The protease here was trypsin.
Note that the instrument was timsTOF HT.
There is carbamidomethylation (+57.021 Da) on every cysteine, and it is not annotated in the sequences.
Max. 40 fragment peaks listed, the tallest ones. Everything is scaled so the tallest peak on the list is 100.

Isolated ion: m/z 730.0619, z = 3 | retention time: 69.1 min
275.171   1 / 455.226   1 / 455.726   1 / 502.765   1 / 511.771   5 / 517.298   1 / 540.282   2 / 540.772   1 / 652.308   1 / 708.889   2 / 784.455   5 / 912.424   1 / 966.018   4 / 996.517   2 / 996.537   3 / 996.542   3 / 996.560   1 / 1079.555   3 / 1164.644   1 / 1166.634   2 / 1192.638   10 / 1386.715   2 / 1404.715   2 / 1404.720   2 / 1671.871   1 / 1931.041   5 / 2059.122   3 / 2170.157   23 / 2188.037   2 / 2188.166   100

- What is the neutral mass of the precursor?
  Take the m/z, subtract 1.00728, multiply what remains by 3, and you get 2187.164 Da.

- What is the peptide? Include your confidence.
  EKSDALQHIGLPDPAVLEQK, 0.99

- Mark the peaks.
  {"y2": 275.171, "b8++": 455.226, "b9-H2O++": 502.765, "b9++": 511.771, "y4": 517.298, "b10++": 540.282, "y13++": 708.889, "y7": 784.455, "y18++": 966.018, "y9": 996.537, "b10": 1079.555, "a11": 1164.644, "y11": 1166.634, "b11": 1192.638, "b13-H2O": 1386.715, "b13": 1404.715, "b16": 1671.871, "y18": 1931.041, "y19": 2059.122, "precursor": 2188.166}

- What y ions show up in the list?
  y2, y4, y7, y9, y11, y13, y18 and y19.